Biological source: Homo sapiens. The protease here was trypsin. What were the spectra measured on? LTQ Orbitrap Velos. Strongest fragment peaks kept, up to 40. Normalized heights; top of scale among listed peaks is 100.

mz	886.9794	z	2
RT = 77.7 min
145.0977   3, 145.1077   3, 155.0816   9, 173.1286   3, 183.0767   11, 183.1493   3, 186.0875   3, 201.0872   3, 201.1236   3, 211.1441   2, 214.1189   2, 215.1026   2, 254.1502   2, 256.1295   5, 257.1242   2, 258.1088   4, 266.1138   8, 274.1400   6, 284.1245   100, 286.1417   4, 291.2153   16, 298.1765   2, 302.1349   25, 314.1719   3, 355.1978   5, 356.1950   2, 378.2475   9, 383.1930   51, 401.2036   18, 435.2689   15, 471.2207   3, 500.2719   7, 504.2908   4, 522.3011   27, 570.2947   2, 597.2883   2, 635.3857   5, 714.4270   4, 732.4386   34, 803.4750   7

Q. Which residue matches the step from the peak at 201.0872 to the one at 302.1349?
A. Observed difference: 101.0477. Matching residue: threonine (T). Residue mass: 101.0477.

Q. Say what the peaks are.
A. 145.1077 whole tag | 173.1286 TV-CO internal | 183.0767 b2-H2O | 183.1493 PL-CO internal | 186.0875 NA internal | 201.0872 b2 | 201.1236 TV internal | 211.1441 PL internal | 214.1189 VN internal | 215.1026 VD internal | 257.1242 NAA internal | 274.1400 a3 | 284.1245 b3-H2O | 286.1417 VDA internal | 291.2153 y1 | 298.1765 PLS internal | 302.1349 b3 | 314.1719 VVD internal | 355.1978 PLSG internal | 356.1950 AVNA internal | 378.2475 y2 | 383.1930 b4-H2O | 401.2036 b4 | 435.2689 y3 | 500.2719 b5 | 504.2908 y4-H2O | 522.3011 y4 | 597.2883 b6-H2O | 635.3857 y5 | 714.4270 y6-H2O | 732.4386 y6 | 803.4750 y7

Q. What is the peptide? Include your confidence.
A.
1. (+42.01)-SATVVDAVNAAPLSGSK(+144.10) | very strong